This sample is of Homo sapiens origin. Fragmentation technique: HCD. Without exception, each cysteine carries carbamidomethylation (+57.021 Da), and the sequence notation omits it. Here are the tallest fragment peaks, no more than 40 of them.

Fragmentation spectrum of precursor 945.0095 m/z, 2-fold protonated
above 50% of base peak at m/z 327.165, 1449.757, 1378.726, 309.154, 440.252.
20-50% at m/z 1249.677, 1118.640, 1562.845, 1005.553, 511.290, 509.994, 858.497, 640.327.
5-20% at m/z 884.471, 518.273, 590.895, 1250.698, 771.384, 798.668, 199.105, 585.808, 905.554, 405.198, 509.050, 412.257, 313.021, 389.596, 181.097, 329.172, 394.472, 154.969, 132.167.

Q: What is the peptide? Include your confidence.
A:
1. PTQLAEMIFNLLLEEK	99%

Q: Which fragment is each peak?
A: 327.165 b3 | 1449.757 y12 | 1378.726 y11 | 309.154 b3-H2O | 440.252 b4 | 1249.677 y10 | 1118.640 y9 | 1562.845 y13 | 1005.553 y8 | 511.290 b5 | 858.497 y7 | 640.327 b6 | 884.471 b8 | 518.273 y4 | 771.384 b7 | 199.105 b2 | 405.198 y3 | 412.257 a4 | 181.097 b2-H2O

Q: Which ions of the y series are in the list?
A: y3, y4, y7, y8, y9, y10, y11, y12 and y13.

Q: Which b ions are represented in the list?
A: b2, b3, b4, b5, b6, b7 and b8.

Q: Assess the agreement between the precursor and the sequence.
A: The deviation from the calculated m/z of 945.0081 is +1.5 ppm.